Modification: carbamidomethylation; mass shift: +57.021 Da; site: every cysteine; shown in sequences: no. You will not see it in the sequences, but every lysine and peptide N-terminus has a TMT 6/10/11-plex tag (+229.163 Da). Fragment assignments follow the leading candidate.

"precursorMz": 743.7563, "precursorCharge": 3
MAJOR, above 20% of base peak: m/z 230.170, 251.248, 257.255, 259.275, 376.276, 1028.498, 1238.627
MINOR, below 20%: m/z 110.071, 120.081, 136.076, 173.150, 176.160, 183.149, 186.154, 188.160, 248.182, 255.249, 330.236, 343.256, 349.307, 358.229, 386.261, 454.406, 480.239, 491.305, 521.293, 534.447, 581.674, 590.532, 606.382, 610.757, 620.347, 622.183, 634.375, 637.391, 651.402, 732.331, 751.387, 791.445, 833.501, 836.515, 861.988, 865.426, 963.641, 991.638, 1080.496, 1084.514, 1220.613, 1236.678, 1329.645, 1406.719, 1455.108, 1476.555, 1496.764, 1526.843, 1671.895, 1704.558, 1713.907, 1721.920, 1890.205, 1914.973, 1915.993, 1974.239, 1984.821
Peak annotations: 376.276 (y1 +K) | 491.305 (y2 +D) | 620.347 (y3 +E) | 751.387 (y4 +M) | 865.426 (y5 +N) | 1028.498 (y6 +Y) | 1238.627 (y8 +PI) | 358.229 (b1 +Q) | 521.293 (b2 +Y) | 634.375 (b3 +I) | 991.638 (b4 +K) | 1220.613 (y8-H2O) | 1721.920 (b10-NH3) | 330.236 (a1) | 606.382 (a3) | 963.641 (a4) | 136.076 (Imm-Y) | 230.170 (intact tag)
Sequences that fit: {"QYIKPIYNMEDK": 0.99}
PTMs: only the fixed ones
Calculated monoisotopic mass: 2228.2484 Da
Intensity explained: 39%
Bonds covered: 10 of 11
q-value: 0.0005
Source protein: Bleomycin hydrolase (MGAL_10B074276, A0A8B6C004)
Residues: 256-267
Organism: Mytilus galloprovincialis
Stretches of unproven order: P5-I6

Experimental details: Organism(s): Mytilus galloprovincialis. Experimental condition: run type: fraction series; material: gills; mixed conditions: control, solvent control (acetone) and TDCPP 10 µg/L at 7 and 28 days; extract: high pH reversed-phase peptide fraction; fraction: fraction 6. The protease used was trypsin. Measurements were performed with LTQ Orbitrap Elite as the instrument.